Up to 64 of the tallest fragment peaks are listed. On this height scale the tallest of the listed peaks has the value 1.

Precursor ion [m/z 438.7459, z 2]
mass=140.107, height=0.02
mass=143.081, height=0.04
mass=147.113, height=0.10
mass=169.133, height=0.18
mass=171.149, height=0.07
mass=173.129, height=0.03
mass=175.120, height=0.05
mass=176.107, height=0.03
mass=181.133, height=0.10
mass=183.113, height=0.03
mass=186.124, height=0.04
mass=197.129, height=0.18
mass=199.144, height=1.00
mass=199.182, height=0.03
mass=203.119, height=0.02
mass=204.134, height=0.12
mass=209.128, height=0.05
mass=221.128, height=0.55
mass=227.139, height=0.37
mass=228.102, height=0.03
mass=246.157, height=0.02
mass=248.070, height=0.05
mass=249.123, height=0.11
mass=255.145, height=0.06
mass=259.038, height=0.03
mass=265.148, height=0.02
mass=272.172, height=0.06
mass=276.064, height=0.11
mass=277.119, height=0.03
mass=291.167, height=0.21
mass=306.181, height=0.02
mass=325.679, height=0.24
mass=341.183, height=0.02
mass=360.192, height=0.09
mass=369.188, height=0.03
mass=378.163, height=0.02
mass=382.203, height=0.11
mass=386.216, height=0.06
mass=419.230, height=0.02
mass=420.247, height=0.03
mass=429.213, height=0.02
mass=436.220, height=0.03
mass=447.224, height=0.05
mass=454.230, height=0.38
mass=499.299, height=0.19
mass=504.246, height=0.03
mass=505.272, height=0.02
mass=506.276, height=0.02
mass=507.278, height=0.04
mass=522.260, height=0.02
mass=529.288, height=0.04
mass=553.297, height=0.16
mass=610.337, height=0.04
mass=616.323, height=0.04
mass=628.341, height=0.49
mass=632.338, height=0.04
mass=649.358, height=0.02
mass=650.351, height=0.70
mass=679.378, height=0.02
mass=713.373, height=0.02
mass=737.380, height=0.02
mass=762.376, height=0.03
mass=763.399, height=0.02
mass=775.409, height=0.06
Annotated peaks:
- 140.107: b1
- 147.113: y1
- 169.133: internal-PV-CO
- 186.124: y2-H2O
- 197.129: internal-PV
- 199.144: a2
- 204.134: y2
- 209.128: b2-H2O
- 227.139: b2
- 291.167: y3
- 306.181: b3-H2O
- 325.679: y6 2+
- 360.192: y7-H2O 2+
- 436.220: y4-H2O
- 447.224: internal-SPVY
- 454.230: y4
- 504.246: internal-PVYSG
- 553.297: y5
- 632.338: y6-H2O
- 650.351: y6
- 737.380: y7
Leading candidate: (+26)-LSPVYSGK
Est. probability: 0.75

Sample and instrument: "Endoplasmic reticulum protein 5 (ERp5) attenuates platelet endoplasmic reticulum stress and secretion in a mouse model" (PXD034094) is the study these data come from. Species of origin: Mus musculus. Sample details: genotype: wild type; material: platelet releasate; treatment: thrombin 0.5 U/ml; time: 5 min; sex: male. The sample was digested using trypsin. Peptides were fragmented with HCD and the spectra were recorded on Q Exactive HF.